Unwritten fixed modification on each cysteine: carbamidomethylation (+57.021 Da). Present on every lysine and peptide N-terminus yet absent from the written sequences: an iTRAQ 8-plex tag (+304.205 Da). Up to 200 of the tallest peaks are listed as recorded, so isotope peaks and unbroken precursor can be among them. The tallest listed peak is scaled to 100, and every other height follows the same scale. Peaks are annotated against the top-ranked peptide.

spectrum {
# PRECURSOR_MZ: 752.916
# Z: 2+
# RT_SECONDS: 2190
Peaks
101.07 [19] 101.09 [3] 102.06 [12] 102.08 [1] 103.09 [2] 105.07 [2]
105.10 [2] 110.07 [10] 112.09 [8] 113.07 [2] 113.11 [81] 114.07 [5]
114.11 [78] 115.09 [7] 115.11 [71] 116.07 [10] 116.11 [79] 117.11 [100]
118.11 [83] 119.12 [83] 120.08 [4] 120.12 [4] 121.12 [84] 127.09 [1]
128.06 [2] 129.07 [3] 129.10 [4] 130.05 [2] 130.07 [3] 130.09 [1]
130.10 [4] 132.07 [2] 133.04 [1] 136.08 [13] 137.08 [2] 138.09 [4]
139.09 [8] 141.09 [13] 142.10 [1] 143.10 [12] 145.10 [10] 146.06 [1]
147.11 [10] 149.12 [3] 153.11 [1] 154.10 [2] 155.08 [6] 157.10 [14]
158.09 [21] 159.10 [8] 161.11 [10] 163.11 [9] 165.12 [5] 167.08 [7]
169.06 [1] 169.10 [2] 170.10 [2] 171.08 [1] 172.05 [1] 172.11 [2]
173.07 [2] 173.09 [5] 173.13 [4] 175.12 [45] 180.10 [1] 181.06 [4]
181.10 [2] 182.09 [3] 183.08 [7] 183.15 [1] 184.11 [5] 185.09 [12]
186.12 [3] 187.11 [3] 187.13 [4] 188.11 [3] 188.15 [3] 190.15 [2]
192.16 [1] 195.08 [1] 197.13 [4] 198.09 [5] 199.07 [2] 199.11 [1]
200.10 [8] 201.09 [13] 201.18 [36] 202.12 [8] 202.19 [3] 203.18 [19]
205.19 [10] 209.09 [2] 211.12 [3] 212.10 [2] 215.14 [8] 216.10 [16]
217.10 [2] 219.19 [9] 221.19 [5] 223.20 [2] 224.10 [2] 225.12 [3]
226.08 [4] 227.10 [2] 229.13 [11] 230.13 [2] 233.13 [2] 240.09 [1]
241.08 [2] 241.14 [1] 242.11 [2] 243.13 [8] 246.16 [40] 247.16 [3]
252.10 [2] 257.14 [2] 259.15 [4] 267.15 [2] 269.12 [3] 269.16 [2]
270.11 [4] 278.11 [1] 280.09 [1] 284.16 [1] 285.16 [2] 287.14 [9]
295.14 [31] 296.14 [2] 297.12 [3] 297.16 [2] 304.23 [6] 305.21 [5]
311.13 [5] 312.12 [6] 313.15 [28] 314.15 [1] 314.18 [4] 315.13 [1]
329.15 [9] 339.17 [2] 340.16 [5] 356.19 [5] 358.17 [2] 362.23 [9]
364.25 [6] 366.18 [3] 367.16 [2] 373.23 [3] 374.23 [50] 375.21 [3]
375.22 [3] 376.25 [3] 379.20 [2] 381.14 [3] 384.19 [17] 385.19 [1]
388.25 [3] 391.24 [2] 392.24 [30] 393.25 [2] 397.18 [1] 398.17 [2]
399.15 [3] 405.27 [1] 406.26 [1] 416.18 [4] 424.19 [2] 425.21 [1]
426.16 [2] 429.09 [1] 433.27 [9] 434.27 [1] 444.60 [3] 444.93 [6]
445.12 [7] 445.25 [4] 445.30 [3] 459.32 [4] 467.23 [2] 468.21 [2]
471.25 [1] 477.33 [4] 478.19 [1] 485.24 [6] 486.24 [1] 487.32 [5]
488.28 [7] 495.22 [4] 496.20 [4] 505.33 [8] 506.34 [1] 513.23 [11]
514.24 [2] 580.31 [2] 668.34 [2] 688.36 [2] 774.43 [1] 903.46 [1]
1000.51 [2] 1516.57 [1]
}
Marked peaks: 117.11 reporter; 121.12 reporter; 119.12 reporter; 118.11 reporter; 113.11 reporter; 116.11 reporter; 114.11 reporter; 115.11 reporter; 175.12 y1; 246.16 y2; 295.14 int PSQ-H2O; 392.24 b1; 313.15 int PSQ; 158.09 y1-NH3; 101.07 imm(Q); 384.19 int PSQA; 102.06 imm(E); 229.13 y2-NH3; 513.23 int PSQAE; 329.15 int QAE; 287.14 int SQA; 505.33 b2; 112.09 imm(R-NH3); 488.28 y4; 364.25 a1; 305.21 tag ion; 311.13 int QAE-H2O; 487.32 b2-H2O; 314.18 int AEI; 477.33 a2; 120.12 reporter; 416.18 int SQAE; 269.12 int SQA-H2O; 247.16 y2 iso1; 1000.51 y9; 393.25 b1 iso1; 514.24 int PSQAE iso1; 358.17 y3-NH3; 688.36 y6; 296.14 int PSQ-H2O iso1; 230.13 y2-NH3 iso1; 385.19 int PSQA iso1; 903.46 y8; 506.34 b2 iso1; 471.25 y4-NH3
Call: SIPSQAEIEAR (confidence 99%)
PTMs: only the fixed ones
Elemental formula: C57[13C]7H109N18[15N]O22
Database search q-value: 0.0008

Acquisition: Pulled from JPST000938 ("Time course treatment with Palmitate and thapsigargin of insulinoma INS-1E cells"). Species sampled: Rattus rattus. Recorded for this sample: material: INS-1E insulinoma cells; strain: INS-1E. Digestion: trypsin. The measurements used LTQ Orbitrap Velos as the mass spectrometer and HCD for fragmentation.